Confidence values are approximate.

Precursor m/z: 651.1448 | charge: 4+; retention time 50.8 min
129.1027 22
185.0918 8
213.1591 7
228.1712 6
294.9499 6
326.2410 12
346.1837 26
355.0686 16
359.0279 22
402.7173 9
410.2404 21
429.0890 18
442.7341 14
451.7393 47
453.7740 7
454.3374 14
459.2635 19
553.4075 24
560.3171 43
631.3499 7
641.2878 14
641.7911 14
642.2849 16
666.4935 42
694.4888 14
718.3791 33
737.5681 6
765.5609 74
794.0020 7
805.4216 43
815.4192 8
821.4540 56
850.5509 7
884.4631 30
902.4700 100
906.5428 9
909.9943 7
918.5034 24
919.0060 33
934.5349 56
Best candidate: VKLIVLVPPSKPTVNIPSSATIGNR selected as M+1, probability 90%
Chemical formula: C118H206N32O33
Calculated mass: 2599.5425 Da
Protein's organism: Homo sapiens
Peak identities: y3 346.1837; y4 459.2635; y5 560.3171; y6 631.3499; y7 718.3791; y8 805.4216; y9 902.4700; y9²⁺ 451.7393; y16²⁺ 821.4540; y18²⁺ 918.5034; b2 228.1712; b4 454.3374; b5 553.4075; b6 666.4935; b7 765.5609; y9-H2O 884.4631; y9-H2O²⁺ 442.7341; y18-NH3²⁺ 909.9943; a7 737.5681; internal PS 185.0918; internal IV 213.1591; internal PPSK 410.2404; y18²⁺+i 919.0060

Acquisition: The sample under study is from Homo sapiens. For digestion, trypsin was used. MS/MS fragmentation: HCD.